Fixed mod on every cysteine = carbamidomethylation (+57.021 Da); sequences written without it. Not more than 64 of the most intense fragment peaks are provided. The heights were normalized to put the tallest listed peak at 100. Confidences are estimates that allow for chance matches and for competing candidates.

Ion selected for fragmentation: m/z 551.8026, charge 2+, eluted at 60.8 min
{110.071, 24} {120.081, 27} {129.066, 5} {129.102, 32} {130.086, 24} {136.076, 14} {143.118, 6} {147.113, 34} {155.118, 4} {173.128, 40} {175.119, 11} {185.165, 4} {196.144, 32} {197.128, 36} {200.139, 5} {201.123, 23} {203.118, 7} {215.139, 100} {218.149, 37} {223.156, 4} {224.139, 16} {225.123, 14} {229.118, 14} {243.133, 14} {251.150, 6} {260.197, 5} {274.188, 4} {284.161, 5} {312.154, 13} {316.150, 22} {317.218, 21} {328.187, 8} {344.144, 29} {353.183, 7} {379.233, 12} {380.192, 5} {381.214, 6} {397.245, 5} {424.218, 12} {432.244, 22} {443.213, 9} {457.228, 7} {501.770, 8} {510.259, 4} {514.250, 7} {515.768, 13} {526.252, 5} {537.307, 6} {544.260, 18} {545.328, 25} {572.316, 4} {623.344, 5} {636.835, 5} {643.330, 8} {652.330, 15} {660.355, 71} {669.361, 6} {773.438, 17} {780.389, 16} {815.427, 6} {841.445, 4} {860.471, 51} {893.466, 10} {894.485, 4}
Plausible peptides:
1) ELSLDLDVAK (secure)
Modified residues: none; Elemental formula: C48H83N11O18; Precursor error: -1.0 ppm; Bond coverage: 8 of 9; From protein: Cas scaffolding protein family member 4 (CASS4, Q9NQ75); Neutral mass: 1101.591 Da
Peaks accounted for:
{110.071, 24} [none] {120.081, 27} [none] {129.066, 5} [none] {129.102, 32} [y1-H2O+] {130.086, 24} [y1-NH3+] {136.076, 14} [none] {143.118, 6} [none] {147.113, 34} [y1+] {155.118, 4} [none] {173.128, 40} [none] {175.119, 11} [none] {185.165, 4} [none] {196.144, 32} [none] {197.128, 36} [none] {200.139, 5} [y2-H2O+] {201.123, 23} [y2-NH3+] {203.118, 7} [none] {215.139, 100} [a2+] {218.149, 37} [y2+] {223.156, 4} [none] {224.139, 16} [none] {225.123, 14} [b2-H2O+] {229.118, 14} [int(LD)] {243.133, 14} [b2+] {251.150, 6} [none] {260.197, 5} [none] {274.188, 4} [none] {284.161, 5} [none] {312.154, 13} [b3-H2O+] {316.150, 22} [int(SLD)] {317.218, 21} [y3+] {328.187, 8} [int(LDV)] {344.144, 29} [int(DLD)] {353.183, 7} [none] {379.233, 12} [none] {380.192, 5} [none] {381.214, 6} [none] {397.245, 5} [none] {424.218, 12} [none] {432.244, 22} [y4+] {443.213, 9} [int(DLDV)] {457.228, 7} [int(LDLD)] {501.770, 8} [none] {510.259, 4} [none] {514.250, 7} [none] {515.768, 13} [none] {526.252, 5} [none] {537.307, 6} [none] {544.260, 18} [none] {545.328, 25} [y5+] {572.316, 4} [none] {623.344, 5} [none] {636.835, 5} [none] {643.330, 8} [y6-NH3+] {652.330, 15} [none] {660.355, 71} [y6+] {669.361, 6} [none] {773.438, 17} [y7+] {780.389, 16} [none] {815.427, 6} [none] {841.445, 4} [none] {860.471, 51} [y8+] {893.466, 10} [none] {894.485, 4} [none]

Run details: Sample organism: Homo sapiens. Experimental condition: clinical group: histologically normal; time: adult; material: platelets; extract: SDS-PAGE gel protein fractionation; method: gel fractionation, LTQ Orbitrap Elite; fraction: 06. The peptides result from digestion with trypsin. Fragmentation: HCD.